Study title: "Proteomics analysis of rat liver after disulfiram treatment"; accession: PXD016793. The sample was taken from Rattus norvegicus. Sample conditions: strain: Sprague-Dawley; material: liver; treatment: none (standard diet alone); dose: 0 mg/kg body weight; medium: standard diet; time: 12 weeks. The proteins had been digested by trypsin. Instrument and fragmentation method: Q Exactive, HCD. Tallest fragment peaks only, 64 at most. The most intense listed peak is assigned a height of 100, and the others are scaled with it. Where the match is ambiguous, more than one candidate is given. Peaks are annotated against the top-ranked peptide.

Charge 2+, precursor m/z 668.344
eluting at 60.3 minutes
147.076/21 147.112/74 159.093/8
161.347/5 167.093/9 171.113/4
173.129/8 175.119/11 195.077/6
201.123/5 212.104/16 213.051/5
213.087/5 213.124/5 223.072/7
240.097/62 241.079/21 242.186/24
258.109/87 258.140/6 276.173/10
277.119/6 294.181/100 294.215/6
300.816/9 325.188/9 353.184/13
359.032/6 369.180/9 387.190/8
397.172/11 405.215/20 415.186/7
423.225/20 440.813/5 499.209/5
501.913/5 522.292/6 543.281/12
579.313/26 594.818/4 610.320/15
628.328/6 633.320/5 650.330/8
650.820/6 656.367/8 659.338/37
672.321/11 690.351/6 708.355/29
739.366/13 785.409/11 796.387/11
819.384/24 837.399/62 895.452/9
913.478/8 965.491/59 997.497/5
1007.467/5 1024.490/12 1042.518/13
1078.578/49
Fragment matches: 147.112 [y1], 294.181 [y2], 423.225 [y3], 522.292 [y4], 579.313 [y5], 708.355 [y6], 837.399 [y7], 965.491 [y8], 1078.578 [y9], 258.109 [b2], 628.328 [b5], 1042.518 [b9], 276.173 [y2-H2O], 405.215 [y3-H2O], 690.351 [y6-H2O], 819.384 [y7-H2O], 594.818 [y10-H2O++], 240.097 [b2-H2O], 241.079 [b2-NH3], 353.184 [b3-H2O], 610.320 [b5-H2O], 739.366 [b6-H2O], 796.387 [b7-H2O], 895.452 [b8-H2O], 1024.490 [b9-H2O], 659.338 [parent-H2O++], 242.186 [internal LK], 277.119 [internal EF], 369.180 [internal KEE-H2O], 387.190 [internal KEE]
Proposed sequence: EQLKEEGVEFK, 99%
PTMs: none
Monoisotopic mass: 1334.6718 Da
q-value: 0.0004
Precursor neutral mass: 1334.673 Da
Cleavage: one end was not made by the enzyme